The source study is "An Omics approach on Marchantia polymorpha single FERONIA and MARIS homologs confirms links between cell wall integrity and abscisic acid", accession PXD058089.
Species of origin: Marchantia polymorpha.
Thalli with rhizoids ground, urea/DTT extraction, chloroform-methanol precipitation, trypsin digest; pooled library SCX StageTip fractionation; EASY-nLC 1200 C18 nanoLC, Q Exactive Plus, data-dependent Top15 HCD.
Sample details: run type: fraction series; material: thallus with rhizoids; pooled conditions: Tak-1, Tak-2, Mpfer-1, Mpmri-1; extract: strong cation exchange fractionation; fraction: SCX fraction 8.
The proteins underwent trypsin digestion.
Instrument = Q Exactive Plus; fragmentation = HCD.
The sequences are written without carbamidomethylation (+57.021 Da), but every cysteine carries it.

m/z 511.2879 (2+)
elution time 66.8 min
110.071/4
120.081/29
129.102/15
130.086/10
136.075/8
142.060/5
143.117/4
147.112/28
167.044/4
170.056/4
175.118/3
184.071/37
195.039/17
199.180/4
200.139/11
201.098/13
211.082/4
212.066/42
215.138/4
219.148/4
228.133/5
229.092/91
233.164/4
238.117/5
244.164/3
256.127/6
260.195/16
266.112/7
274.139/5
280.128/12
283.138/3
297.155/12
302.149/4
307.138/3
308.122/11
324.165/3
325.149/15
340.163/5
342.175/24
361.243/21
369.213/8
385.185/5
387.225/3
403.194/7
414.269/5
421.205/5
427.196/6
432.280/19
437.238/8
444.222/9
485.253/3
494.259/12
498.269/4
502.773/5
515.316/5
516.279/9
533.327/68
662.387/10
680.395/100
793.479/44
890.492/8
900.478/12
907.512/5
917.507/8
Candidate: NNLFTATLK
Conf.: 0.99
Modified residues: none | Elemental formula: C46H76N12O14 | Monoisotopic mass: 1020.5604 Da | Precursor error: +0.8 ppm | Intensity explained: 70% | Bond coverage: 7 of 8 | Species: Marchantia polymorpha | Neutral mass: 1020.561 Da
Annotated peaks:
110.071/4 = n/a
120.081/29 = F immonium
129.102/15 = y(1)-H2O
130.086/10 = y(1)-NH3
136.075/8 = n/a
142.060/5 = n/a
143.117/4 = n/a
147.112/28 = y(1)
167.044/4 = n/a
170.056/4 = n/a
175.118/3 = n/a
184.071/37 = n/a
195.039/17 = n/a
199.180/4 = n/a
200.139/11 = int NL-CO
201.098/13 = a(2)
211.082/4 = b(2)-H2O
212.066/42 = b(2)-NH3
215.138/4 = int TL
219.148/4 = n/a
228.133/5 = int NL
229.092/91 = b(2)
233.164/4 = n/a
238.117/5 = n/a
244.164/3 = n/a
256.127/6 = int TAT-H2O
260.195/16 = y(2)
266.112/7 = n/a
274.139/5 = int TAT
280.128/12 = n/a
283.138/3 = n/a
297.155/12 = n/a
302.149/4 = n/a
307.138/3 = n/a
308.122/11 = n/a
324.165/3 = b(3)-H2O
325.149/15 = b(3)-NH3
340.163/5 = n/a
342.175/24 = b(3)
361.243/21 = y(3)
369.213/8 = n/a
385.185/5 = n/a
387.225/3 = int TATL
403.194/7 = n/a
414.269/5 = y(4)-H2O
421.205/5 = int FTAT
427.196/6 = n/a
432.280/19 = y(4)
437.238/8 = n/a
444.222/9 = n/a
485.253/3 = n/a
494.259/12 = n/a
498.269/4 = n/a
502.773/5 = precursor-NH3²⁺
515.316/5 = y(5)-H2O
516.279/9 = n/a
533.327/68 = y(5)
662.387/10 = y(6)-H2O
680.395/100 = y(6)
793.479/44 = y(7)
890.492/8 = y(8)-NH3
900.478/12 = n/a
907.512/5 = n/a
917.507/8 = n/a